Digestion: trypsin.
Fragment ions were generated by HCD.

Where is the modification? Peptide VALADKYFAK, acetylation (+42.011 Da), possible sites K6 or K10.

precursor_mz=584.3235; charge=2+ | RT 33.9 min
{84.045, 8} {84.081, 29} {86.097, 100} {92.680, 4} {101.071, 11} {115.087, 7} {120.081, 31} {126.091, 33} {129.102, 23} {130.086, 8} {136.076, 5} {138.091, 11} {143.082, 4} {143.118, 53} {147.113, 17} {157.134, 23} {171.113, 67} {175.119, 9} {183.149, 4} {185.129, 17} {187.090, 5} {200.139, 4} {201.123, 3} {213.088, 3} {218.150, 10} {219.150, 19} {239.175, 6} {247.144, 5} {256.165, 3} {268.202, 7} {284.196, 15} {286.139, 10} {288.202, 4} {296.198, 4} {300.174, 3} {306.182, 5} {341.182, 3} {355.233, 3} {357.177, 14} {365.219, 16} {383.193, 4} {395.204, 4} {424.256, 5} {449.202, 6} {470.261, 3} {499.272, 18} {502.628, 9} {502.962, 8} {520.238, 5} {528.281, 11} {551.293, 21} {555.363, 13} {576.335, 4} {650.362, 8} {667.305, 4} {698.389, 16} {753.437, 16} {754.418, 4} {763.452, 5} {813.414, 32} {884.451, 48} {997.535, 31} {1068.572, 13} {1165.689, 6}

Ion(s) y1 at 147.113, y3 at 365.219 and y4 at 528.281: match for K6, no match for K10. The position is K6, as in VALADK[Acetyl]YFAK.

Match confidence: 0.90
Fragment assignments:
86.097 → imm. L/I
171.113 → b2
143.118 → a2
884.451 → y7
126.091 → imm. K(ac)-NH3
813.414 → y6
120.081 → imm. F
997.535 → y8
84.081 → imm. K-NH3
129.102 → y1-H2O
157.134 → internal AL-CO
499.272 → y8++
147.113 → y1
185.129 → internal AL
365.219 → y3
698.389 → y5
284.196 → b3
357.177 → internal ADK[Acetyl]
1068.572 → y9
528.281 → y4
218.150 → y2
286.139 → internal DK[Acetyl]
130.086 → y1-NH3
449.202 → internal DK[Acetyl]Y
136.076 → imm. Y
520.238 → internal ADK[Acetyl]Y
200.139 → y2-H2O
201.123 → y2-NH3
470.261 → b5
256.165 → internal ALA
341.182 → y5-NH3++
355.233 → b4